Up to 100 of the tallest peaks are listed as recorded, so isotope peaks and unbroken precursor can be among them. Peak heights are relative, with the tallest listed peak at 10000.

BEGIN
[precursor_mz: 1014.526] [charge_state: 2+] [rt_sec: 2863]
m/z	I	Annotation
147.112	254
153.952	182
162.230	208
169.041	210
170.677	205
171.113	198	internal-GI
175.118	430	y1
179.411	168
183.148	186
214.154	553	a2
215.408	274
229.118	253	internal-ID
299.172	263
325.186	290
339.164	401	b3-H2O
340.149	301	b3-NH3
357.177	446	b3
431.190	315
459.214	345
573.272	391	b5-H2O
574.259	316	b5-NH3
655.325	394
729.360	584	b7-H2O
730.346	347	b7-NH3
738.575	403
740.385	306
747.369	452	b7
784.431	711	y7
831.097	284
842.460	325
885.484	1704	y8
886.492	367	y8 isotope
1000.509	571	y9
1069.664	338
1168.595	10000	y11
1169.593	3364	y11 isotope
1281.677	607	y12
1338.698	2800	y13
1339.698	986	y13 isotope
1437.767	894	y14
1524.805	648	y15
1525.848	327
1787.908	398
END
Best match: QIDFSVGIPADTPIAQAER
Confidence: almost certain
PTMs: none; Molecular formula: C89H142N24O30; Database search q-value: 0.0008; Residues whose order the peaks leave open: Q1-D3, P9-A10, P13-E18

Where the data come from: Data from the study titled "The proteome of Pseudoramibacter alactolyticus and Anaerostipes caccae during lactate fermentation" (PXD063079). Organisms in this study: Anaerostipes caccae and Pseudoramibacter alactolyticus. The sample: material: cells; time: mid-exponential phase. Enzymatic digestion was performed using trypsin. Note that the data were acquired on Q Exactive with HCD fragmentation.